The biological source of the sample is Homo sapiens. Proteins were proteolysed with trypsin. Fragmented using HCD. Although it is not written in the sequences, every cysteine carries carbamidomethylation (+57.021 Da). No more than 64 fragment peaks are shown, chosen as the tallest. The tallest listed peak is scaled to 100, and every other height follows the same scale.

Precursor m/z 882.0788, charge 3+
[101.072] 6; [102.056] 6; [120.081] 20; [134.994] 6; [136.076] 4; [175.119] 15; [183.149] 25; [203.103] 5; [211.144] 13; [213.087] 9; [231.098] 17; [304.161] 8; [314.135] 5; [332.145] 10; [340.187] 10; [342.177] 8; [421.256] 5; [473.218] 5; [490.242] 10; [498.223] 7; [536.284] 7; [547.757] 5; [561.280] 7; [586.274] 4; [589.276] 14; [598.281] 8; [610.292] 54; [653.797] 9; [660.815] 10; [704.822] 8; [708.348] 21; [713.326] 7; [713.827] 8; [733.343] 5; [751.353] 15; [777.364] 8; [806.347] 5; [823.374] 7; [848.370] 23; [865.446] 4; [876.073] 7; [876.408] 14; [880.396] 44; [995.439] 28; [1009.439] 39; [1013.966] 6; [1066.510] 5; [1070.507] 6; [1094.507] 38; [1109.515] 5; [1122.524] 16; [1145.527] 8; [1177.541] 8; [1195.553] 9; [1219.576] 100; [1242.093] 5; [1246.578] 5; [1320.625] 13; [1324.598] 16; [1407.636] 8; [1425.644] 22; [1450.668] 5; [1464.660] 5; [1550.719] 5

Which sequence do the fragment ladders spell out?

The precursor ion at m/z 882.0788 carries charge 3+, so its neutral mass is 2643.215 Da.

y series, reading in from the C-terminus, initial value water plus a proton (19.018):
y1 175.119: +156.101 = R
y2 304.161: +129.042 = E
y3 490.242: +186.081 = W
y4 561.280: +71.038 = A
y5 708.348: +147.068 = F
y6 823.374: +115.026 = D
y7 880.396: +57.022 = G
y8 1009.439: +129.043 = E
y9 1122.524: +113.085 = L/I
y10 1219.576: +97.052 = P
y11 1320.625: +101.049 = T
y13 1550.719: +230.094 = a gap (could be E + T, or M + V, in either order)
How far from the last y ion to MH+? 1093.50 = an unresolved gap

b series, N-terminal residue first, counted from a proton (1.007):
b 586.274: +585.267 = an unresolved gap
b 733.343: +147.069 = F
b 848.370: +115.027 = D
b 995.439: +147.069 = F
b 1094.507: +99.068 = V
b 1195.553: +101.046 = T
b 1324.598: +129.045 = E
b 1425.644: +101.046 = T

Sequence with mass gaps: (585.267 Da)FDFVTETPLEGDFAWER. Leu and Ile weigh the same, so both are written L.

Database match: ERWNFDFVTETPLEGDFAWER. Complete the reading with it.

- ERWN: calculated 585.266, observed 585.267
The whole peptide comes to 2643.203 Da, against 2643.215 measured.

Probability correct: 99%
Fragment ions: 1219.576 is y_10, 610.292 is y_10^2, 880.396 is y_7, 1009.439 is y_8, 1094.507 is b_8, 995.439 is b_7, 183.149 is PL-CO internal, 848.370 is b_6, 1425.644 is b_11, 708.348 is y_5, 120.081 is imm(F), 231.098 is TE internal, 1324.598 is b_10, 1122.524 is y_9, 175.119 is y_1, 589.276 is b_9-H2O^2, 876.408 is precursor-NH3^3, 1320.625 is y_11, 211.144 is PL internal, 332.145 is TET internal, 660.815 is y_11^2, 490.242 is y_3, 340.187 is PLE internal, 213.087 is TE-H2O internal, 653.797 is b_10-H2O^2, 1195.553 is b_9, 598.281 is b_9^2, 1407.636 is b_11-H2O, 1177.541 is b_9-H2O, 304.161 is y_2, 713.827 is b_11^2+i, 713.326 is b_11^2, 876.073 is precursor-H2O^3, 561.280 is y_4, 498.223 is b_7^2, 823.374 is y_6, 102.056 is a_1, 473.218 is y_3-NH3, 1066.510 is a_8, 547.757 is b_8^2, 806.347 is y_6-NH3, 733.343 is b_5, 314.135 is TET-H2O internal, 203.103 is TE-CO internal, 1550.719 is y_13, 586.274 is b_4